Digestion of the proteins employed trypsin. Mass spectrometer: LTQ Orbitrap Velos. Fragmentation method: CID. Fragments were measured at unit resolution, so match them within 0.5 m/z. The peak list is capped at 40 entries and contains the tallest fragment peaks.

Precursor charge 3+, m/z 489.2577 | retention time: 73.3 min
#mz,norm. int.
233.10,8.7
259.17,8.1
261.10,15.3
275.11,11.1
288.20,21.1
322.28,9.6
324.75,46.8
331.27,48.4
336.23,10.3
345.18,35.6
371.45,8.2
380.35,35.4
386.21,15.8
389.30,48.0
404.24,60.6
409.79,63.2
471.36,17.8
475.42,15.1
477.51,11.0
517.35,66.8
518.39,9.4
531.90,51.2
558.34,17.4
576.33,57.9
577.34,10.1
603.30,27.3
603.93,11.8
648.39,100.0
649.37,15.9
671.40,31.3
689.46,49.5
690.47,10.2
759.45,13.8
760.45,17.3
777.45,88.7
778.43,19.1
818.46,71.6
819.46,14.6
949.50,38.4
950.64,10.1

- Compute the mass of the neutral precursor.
  1464.751 Da, i.e. (m/z − 1.00728) × 3.

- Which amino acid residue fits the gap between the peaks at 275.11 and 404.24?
  For a gap of 129.13, the match is glutamate (E), with residue mass 129.04.

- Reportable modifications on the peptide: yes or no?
  Negative.

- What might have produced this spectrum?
  FLIDSIEMLEQK (prob. 99%)

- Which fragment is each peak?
  y2 at 275.11, y3 at 404.24, y4 at 517.35, y4(2+) at 259.17, y5 at 648.39, y5(2+) at 324.75, y6 at 777.45, y6(2+) at 389.30, y10(2+) at 603.30, b2 at 261.10, b5 at 576.33, b6 at 689.46, b6(2+) at 345.18, b7 at 818.46, b7(2+) at 409.79, b8 at 949.50, b8(2+) at 475.42, b9(2+) at 531.90, y3-H2O at 386.21, b4-H2O at 471.36, b5-H2O at 558.34, b6-H2O(2+) at 336.23, a2 at 233.10, y4 iso1 at 518.39, b5 iso1 at 577.34, y5 iso1 at 649.37, b6 iso1 at 690.47, y6 iso1 at 778.43, b7 iso1 at 819.46, b8 iso1 at 950.64

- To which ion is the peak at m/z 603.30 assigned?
  The peak at m/z 603.30 is assigned to y10(2+), which represents the last 10 residues (IDSIEMLEQK), charge 2+.

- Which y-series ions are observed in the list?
  y2, y3, y4, y5, y6 and y10.

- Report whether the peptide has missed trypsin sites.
  None were missed.